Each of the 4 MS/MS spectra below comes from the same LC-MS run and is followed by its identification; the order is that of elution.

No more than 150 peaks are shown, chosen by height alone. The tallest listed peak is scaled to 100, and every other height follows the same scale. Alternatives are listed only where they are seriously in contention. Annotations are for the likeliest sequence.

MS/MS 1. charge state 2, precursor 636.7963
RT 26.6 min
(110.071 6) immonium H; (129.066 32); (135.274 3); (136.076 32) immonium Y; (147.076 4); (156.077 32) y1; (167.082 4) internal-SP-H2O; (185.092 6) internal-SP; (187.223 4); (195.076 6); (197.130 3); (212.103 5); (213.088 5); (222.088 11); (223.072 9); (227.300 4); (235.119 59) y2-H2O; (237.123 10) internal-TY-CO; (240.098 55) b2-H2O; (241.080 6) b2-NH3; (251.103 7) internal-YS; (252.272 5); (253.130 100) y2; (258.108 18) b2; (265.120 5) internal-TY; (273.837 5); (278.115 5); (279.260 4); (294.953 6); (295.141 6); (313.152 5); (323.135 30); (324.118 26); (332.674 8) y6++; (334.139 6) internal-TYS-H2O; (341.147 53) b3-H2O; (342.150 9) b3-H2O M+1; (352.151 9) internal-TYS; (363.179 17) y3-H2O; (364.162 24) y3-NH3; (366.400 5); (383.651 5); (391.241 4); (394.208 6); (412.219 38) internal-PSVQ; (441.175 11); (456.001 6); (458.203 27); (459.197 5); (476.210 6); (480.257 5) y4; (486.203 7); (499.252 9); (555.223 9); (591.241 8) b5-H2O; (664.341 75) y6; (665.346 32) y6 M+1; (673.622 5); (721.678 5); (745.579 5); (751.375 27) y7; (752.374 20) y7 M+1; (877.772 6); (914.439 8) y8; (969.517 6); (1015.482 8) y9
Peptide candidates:
1. EQTYSPSVQPH, probability 99%
Intensity explained: 69%
Order taken from the database: E1-Q2, P6-S7, V8-Q9

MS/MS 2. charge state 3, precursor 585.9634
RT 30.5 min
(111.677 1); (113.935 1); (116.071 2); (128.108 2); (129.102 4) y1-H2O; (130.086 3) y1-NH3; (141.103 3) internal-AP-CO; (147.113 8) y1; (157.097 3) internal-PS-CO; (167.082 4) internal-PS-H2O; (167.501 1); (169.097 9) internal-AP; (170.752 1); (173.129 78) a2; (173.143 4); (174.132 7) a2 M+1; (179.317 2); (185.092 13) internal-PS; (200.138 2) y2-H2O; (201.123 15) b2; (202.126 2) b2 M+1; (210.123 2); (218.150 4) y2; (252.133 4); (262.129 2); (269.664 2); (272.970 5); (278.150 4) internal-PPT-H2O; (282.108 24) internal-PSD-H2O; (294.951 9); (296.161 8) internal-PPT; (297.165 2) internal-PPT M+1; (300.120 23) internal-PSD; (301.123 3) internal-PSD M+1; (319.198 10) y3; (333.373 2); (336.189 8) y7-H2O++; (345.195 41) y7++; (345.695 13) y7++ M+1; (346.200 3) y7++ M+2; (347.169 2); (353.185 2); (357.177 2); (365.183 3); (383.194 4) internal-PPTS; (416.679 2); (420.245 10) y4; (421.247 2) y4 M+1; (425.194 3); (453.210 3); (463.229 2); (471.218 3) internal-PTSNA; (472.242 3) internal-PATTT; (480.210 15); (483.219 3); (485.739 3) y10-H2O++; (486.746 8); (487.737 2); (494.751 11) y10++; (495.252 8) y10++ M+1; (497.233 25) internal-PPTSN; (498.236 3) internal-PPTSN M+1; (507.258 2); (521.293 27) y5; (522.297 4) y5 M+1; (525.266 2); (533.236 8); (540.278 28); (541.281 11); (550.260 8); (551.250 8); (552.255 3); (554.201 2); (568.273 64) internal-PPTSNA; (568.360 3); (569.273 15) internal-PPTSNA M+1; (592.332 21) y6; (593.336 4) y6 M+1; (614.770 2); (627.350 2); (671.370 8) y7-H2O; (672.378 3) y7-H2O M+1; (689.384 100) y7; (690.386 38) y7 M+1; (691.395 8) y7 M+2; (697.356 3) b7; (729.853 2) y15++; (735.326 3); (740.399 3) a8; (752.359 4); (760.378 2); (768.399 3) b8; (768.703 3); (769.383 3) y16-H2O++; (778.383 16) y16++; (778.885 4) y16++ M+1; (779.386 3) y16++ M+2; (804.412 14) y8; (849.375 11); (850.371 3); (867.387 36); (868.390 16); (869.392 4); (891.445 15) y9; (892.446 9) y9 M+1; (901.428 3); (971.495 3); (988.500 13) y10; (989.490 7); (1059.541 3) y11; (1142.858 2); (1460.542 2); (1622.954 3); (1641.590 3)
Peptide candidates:
1. SLPPTSNAPSDPATTTAK, probability 99%
Intensity explained: 74%
Order taken from the database: S1-L2, P4-N7

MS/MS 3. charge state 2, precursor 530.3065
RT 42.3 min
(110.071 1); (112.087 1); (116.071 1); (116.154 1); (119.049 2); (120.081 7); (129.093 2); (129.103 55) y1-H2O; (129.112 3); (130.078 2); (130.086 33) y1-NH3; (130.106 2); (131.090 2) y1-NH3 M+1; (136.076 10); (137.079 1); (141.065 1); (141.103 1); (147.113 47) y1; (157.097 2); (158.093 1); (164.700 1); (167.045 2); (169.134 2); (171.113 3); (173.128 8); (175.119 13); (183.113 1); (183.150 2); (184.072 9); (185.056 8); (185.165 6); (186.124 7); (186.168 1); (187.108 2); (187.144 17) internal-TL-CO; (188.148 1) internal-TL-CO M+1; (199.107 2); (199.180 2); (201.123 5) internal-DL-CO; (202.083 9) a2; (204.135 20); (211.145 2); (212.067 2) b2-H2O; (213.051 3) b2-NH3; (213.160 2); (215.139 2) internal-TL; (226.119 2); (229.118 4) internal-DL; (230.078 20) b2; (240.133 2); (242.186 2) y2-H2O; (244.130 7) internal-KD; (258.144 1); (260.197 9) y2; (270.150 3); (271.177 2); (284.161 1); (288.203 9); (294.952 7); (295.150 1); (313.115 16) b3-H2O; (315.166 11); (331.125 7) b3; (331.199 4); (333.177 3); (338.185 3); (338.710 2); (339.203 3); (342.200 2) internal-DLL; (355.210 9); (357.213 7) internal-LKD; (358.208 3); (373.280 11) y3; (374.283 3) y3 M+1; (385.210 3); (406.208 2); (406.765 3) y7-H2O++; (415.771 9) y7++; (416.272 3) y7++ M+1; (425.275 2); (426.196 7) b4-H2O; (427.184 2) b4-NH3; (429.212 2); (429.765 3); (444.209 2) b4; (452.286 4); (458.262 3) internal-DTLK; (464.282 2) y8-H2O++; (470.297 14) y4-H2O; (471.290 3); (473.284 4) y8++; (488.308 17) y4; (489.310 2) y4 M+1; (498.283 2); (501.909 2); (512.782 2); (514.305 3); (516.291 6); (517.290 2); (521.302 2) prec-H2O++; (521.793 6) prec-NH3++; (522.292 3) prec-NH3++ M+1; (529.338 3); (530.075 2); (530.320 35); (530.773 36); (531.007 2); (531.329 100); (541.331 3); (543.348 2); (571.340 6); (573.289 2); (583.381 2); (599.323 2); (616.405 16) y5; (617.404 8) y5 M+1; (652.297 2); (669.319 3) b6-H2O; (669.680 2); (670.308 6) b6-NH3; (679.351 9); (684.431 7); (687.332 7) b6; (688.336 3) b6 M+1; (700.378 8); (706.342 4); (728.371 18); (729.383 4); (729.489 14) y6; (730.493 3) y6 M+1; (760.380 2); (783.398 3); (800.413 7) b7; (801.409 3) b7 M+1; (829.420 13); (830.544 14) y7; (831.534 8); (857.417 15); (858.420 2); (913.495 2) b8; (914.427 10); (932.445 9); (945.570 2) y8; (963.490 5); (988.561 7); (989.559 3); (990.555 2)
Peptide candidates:
1. NDTLKDLLK, probability 99%
Intensity explained: 43%
Order taken from the database: none

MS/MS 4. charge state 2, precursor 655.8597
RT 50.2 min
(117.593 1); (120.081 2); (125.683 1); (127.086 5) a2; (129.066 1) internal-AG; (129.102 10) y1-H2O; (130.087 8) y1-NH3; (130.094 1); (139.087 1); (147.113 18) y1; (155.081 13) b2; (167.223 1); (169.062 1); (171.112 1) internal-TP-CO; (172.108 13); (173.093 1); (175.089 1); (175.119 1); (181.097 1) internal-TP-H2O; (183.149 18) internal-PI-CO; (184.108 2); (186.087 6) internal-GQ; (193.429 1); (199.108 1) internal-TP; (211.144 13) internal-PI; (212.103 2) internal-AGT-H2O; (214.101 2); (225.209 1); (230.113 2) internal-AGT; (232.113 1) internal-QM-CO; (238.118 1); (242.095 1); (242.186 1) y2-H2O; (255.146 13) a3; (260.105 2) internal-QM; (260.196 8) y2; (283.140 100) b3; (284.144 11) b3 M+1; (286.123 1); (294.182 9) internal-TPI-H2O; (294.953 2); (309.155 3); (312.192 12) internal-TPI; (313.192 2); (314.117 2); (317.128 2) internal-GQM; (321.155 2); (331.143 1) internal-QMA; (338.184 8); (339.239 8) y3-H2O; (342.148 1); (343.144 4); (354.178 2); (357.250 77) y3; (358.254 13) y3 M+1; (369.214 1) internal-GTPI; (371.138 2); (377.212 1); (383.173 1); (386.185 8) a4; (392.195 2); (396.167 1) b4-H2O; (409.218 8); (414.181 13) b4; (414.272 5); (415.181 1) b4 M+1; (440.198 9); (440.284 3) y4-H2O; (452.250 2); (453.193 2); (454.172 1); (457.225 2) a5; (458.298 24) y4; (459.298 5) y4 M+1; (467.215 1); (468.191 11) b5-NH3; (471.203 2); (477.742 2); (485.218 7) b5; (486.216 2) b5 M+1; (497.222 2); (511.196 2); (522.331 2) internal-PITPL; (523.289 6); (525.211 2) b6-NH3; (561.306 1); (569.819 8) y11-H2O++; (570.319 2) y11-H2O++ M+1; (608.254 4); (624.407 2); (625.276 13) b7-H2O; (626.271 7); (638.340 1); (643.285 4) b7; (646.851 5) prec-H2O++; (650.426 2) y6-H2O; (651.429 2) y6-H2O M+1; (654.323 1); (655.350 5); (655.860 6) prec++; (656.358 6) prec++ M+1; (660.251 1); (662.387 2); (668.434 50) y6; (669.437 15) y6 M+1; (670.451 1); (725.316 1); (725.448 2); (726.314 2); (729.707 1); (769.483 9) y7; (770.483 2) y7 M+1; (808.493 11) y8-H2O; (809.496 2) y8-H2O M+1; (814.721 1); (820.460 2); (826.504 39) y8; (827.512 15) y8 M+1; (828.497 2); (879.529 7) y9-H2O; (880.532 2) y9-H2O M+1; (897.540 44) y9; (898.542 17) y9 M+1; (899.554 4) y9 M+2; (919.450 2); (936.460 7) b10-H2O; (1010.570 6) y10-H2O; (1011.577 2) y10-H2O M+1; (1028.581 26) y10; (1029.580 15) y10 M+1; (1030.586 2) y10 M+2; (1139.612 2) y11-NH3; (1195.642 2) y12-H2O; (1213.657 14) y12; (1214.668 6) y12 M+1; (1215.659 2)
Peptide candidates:
1. PGQMAGTPITPLK, probability 99%
Intensity explained: 84%
Order taken from the database: P8-I9

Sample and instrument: The specimen is from Homo sapiens. Fragmentation method: HCD.